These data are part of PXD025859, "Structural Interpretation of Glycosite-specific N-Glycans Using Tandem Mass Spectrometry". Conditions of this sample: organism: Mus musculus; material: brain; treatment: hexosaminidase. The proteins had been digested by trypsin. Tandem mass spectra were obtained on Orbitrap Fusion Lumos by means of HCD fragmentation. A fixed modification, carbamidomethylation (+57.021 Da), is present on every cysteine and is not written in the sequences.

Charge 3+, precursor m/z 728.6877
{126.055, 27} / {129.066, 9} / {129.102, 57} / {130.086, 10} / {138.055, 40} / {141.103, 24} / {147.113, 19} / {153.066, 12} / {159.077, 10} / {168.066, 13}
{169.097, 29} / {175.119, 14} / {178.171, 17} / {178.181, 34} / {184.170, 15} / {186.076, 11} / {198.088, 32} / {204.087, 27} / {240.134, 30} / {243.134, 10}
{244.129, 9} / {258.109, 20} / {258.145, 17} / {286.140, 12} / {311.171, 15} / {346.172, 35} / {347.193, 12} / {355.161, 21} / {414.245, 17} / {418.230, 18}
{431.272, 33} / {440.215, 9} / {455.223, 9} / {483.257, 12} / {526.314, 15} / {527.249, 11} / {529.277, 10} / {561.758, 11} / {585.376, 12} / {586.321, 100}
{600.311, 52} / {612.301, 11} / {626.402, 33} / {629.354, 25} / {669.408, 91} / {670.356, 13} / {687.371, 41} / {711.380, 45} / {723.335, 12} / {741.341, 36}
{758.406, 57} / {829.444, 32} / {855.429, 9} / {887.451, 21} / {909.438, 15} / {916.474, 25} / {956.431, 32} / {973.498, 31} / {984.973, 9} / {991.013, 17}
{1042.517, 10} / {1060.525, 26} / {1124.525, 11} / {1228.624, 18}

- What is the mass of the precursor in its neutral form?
  By the relation M = (m/z − 1.00728) × 3, M is 2183.041 Da.

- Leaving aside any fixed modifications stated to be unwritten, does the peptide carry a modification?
  Negative.

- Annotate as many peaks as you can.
  147.11 -> y(1)+ +K; 347.19 -> y(3)+ +AE; 418.23 -> y(4)+ +A; 586.32 -> y(6)+ +PA; 687.37 -> y(7)+ +T; 758.41 -> y(8)+ +A; 829.44 -> y(9)+ +A; 916.47 -> y(10)+ +S; 973.50 -> y(11)+ +G; 1060.53 -> y(12)+ +S; 1228.62 -> y(14)+ +PA; 984.97 -> y(21)++; 455.22 -> b(6)+; 956.43 -> b(10)+; 527.25 -> b(11)++ +P; 1124.53 -> b(12)+ +A; 129.10 -> y(1)-H2O+; 130.09 -> y(1)-NH3+; 258.15 -> y(2)-H2O+; 1042.52 -> y(12)-H2O+; 198.09 -> b(3)-H2O+; 240.13 -> internal-APA; 244.13 -> internal-AAT; 258.11 -> internal-AAD; 311.17 -> internal-APAA; 355.16 -> internal-PAAD; 440.22 -> internal-PAAAE; 483.26 -> internal-PAADK; 612.30 -> internal-PAADKE

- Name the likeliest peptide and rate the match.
  1) GSAPAADKEEPASGSAATPAAAEK 0.99